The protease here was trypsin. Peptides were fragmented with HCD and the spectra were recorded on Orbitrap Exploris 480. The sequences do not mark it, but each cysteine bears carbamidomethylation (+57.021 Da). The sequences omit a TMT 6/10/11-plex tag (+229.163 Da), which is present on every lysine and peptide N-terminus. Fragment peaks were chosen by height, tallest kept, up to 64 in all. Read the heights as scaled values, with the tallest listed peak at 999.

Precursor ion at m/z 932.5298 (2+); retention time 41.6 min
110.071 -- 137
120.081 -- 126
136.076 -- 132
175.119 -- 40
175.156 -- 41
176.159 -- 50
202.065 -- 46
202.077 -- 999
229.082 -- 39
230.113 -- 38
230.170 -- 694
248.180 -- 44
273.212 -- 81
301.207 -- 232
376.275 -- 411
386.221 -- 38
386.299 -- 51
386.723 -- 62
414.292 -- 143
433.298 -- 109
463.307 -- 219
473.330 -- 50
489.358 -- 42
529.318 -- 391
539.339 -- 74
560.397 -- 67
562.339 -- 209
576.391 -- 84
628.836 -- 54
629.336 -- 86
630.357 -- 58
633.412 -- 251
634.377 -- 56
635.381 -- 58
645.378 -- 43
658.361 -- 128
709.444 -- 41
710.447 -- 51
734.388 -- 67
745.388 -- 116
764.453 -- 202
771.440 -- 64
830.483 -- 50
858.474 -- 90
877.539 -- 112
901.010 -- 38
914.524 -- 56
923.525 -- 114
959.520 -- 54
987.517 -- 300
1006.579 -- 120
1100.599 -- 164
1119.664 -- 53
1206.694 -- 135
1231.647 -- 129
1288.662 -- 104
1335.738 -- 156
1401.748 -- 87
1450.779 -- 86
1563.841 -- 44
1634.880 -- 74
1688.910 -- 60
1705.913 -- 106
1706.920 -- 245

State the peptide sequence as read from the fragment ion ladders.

Precursor m/z 932.5298, charge 2+, neutral mass 1863.045 Da.

Start at 19.018 (water plus a proton) and follow the y series from the C-terminus:
y1 376.275: +357.257 = K(+229.16)
y2 463.307: +87.032 = S
y3 576.391: +113.084 = L/I
y4 633.412: +57.021 = G
y5 764.453: +131.041 = M
y6 877.539: +113.086 = L/I
y7 1006.579: +129.040 = E
y8 1119.664: +113.085 = L/I
y9 1206.694: +87.030 = S
y10 1335.738: +129.044 = E
y12 1563.841: +228.103 = a gap, perhaps D + L/I, or E + V, or M + P, or N + N
The gap from the last y ion to the whole peptide (MH+) is 300.21, which corresponds to A with the terminal +229.16

b ladder, read from the N-terminal end, beginning with a proton (1.007):
b1 301.207: +300.200 = A with the terminal +229.16
b2 414.292: +113.085 = L/I
b3 529.318: +115.026 = D
b4 658.361: +129.043 = E
b5 745.388: +87.027 = S
b6 858.474: +113.086 = L/I
b7 987.517: +129.043 = E
b8 1100.599: +113.082 = L/I
b9 1231.647: +131.048 = M
b10 1288.662: +57.015 = G
b11 1401.748: +113.086 = L/I
End of the b ladder to MH+ - H2O: 444.29 = a gap, perhaps K(+229.16) + S

The spectrum is assigned to AIDESLEIMGLSK, calculated mass 1863.043 Da. The mass differences alone cannot distinguish L from I.

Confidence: confident, 99%
Labelled peaks: 230.170 is tag ion, 273.212 is a1, 301.207 is b1, 376.275 is y1, 386.299 is a2, 414.292 is b2, 463.307 is y2, 529.318 is b3, 576.391 is y3, 633.412 is y4, 658.361 is b4, 745.388 is b5, 764.453 is y5, 830.483 is a6, 858.474 is b6, 877.539 is y6, 923.525 is precursor-H2O 2+, 959.520 is a7, 987.517 is b7, 1006.579 is y7, 1100.599 is b8, 1119.664 is y8, 1206.694 is y9, 1231.647 is b9, 1288.662 is b10, 1335.738 is y10, 1401.748 is b11, 1563.841 is y12